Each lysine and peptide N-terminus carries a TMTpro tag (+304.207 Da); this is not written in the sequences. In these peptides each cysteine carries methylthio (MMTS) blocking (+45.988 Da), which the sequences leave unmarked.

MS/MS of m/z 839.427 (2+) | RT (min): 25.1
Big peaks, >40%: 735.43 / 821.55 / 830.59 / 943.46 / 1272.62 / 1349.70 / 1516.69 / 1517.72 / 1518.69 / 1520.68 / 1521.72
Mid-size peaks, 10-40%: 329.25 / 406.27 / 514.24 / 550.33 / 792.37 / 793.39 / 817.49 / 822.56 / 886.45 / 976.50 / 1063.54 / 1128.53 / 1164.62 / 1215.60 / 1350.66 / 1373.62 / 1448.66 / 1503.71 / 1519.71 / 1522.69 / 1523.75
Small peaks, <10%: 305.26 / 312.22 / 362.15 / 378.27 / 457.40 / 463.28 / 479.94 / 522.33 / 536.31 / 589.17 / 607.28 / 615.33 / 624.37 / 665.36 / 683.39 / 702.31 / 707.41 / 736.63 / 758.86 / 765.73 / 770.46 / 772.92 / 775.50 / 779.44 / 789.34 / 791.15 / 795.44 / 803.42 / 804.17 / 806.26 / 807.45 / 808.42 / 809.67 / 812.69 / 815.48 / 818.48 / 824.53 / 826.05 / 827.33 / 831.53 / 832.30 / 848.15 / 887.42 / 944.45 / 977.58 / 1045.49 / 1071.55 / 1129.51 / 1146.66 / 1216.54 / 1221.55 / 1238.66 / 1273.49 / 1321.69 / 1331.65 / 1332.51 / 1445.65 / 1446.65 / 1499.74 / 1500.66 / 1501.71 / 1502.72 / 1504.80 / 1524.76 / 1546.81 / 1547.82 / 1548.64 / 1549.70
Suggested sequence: TGSGQGPSSTGQPGR, almost certain
Explained intensity: 50%; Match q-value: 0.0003; From protein: Protein AHNAK2 (AHNAK2, Q8IVF2); Residues: 330-344; Neutral mass: 1676.839 Da; Stretches of unproven order: P13-G14
Matched peaks:
| m/z | ion |
|---|---|
| 312.22 | y3-NH3 |
| 329.25 | y3 |
| 378.27 | a1 |
| 406.27 | b1 |
| 457.40 | y4 |
| 463.28 | b2 |
| 514.24 | y5 |
| 522.33 | a3 |
| 536.31 | y11++ |
| 550.33 | b3 |
| 607.28 | b4 |
| 615.33 | y6 |
| 702.31 | y7 |
| 707.41 | a5 |
| 735.43 | b5 |
| 775.50 | b6-NH3 |
| 789.34 | y8 |
| 792.37 | b6 |
| 793.39 | b6 isotope |
| 830.59 | precursor-H2O++ |
| 886.45 | y9 |
| 887.42 | y9 isotope |
| 943.46 | y10 |
| 944.45 | y10 isotope |
| 976.50 | b8 |
| 977.58 | b8 isotope |
| 1045.49 | b9-H2O |
| 1063.54 | b9 |
| 1071.55 | y11 |
| 1128.53 | y12 |
| 1129.51 | y12 isotope |
| 1146.66 | b10-H2O |
| 1164.62 | b10 |
| 1215.60 | y13 |
| 1216.54 | y13 isotope |
| 1221.55 | b11 |
| 1272.62 | y14 |
| 1273.49 | y14 isotope |
| 1321.69 | a12 |
| 1331.65 | b12-H2O |
| 1332.51 | b12-H2O isotope |
| 1349.70 | b12 |
| 1350.66 | b12 isotope |
| 1503.71 | b14 |
| 1504.80 | b14 isotope |

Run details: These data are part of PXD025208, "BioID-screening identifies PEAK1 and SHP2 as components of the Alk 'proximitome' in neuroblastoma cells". The sample derives from Homo sapiens. Proteolytic enzyme: trypsin. Spectra were acquired by CID fragmentation; the instrument was Orbitrap Fusion Lumos. Fragment tolerance: 0.5 m/z.